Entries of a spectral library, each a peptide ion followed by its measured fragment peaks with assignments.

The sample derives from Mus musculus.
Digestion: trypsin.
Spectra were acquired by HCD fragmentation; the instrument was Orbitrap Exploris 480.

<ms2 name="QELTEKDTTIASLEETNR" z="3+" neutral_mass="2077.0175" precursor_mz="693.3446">
<mz>169.135 175.120 201.124 215.138 227.177 323.702 390.210 455.217 506.241 519.252 527.761 648.297 676.336 761.382 848.412 902.446 919.445 1011.473 1029.475 1032.534 1046.525 1133.581 1309.264</mz>
<abundance>1289 3269 1565 1468 1215 1239 1980 1415 1818 5255 1391 10000 3994 3417 9919 1641 9417 2093 1512 2500 1591 1918 1377</abundance>
<label>"" "y1" "int SL" "int LT" "" "" "y3" "b4-NH3" "" "y4" "" "y5" "" "y6" "y7" "y16-NH3²⁺" "y8" "" "b9-NH3" "y9" "" "y10" ""</label>
</ms2>
Conf.: 0.99

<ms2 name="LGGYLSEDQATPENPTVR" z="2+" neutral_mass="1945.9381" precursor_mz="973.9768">
<mz>171.732 213.145 250.704 363.202 391.197 407.629 472.286 476.289 586.341 812.423 913.476 984.509 1112.577 1227.593 1356.630 1443.688 1556.793</mz>
<abundance>919 1035 1041 2712 1573 1003 2135 1677 1177 10000 3477 2881 1692 3230 1775 5215 1364</abundance>
<label>"" "" "" "a4" "b4" "" "y4" "" "y5" "y7" "y8" "y9" "y10" "y11" "y12" "y13" ""</label>
</ms2>
Conf.: 0.99